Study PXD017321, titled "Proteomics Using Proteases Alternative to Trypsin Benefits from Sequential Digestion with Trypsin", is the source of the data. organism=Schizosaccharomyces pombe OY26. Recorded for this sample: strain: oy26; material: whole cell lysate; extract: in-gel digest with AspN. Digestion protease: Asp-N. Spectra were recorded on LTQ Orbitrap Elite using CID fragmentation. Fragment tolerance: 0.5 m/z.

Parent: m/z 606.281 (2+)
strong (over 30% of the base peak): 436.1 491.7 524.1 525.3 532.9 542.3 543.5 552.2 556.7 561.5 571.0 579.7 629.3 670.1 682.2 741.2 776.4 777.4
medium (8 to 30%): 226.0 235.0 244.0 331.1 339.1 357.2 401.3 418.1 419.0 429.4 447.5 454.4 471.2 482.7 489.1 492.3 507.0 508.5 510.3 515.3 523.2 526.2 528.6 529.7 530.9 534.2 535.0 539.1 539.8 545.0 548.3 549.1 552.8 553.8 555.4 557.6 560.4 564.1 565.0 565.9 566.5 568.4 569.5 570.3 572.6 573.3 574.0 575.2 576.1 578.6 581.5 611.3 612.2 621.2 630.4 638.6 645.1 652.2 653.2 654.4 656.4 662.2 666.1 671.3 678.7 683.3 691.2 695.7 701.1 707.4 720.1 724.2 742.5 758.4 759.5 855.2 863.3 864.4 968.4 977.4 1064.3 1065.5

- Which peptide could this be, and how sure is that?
  1) DKINASFSNSE (confidence 99%)

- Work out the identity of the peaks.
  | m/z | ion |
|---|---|
| 226.0 | b2-H2O |
| 235.0 | y2 |
| 244.0 | b2 |
| 331.1 | y3-H2O |
| 339.1 | b3-H2O |
| 357.2 | b3 |
| 418.1 | y4-H2O |
| 436.1 | y4 |
| 471.2 | b4 |
| 532.9 | b10 2+ |
| 542.3 | b5 |
| 543.5 | b5 M+1 |
| 629.3 | b6 |
| 630.4 | b6 M+1 |
| 652.2 | y6-H2O |
| 670.1 | y6 |
| 724.2 | y7-NH3 |
| 741.2 | y7 |
| 776.4 | b7 |
| 777.4 | b7 M+1 |
| 855.2 | y8 |
| 863.3 | b8 |
| 968.4 | y9 |
| 977.4 | b9 |

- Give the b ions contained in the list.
  b2, b3, b4, b5, b6, b7, b8, b9 and b10.

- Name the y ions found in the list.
  y2, y4, y6, y7, y8 and y9.

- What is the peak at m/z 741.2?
  It is y7 at m/z 741.2: the last 7 residues (ASFSNSE), charge 1+.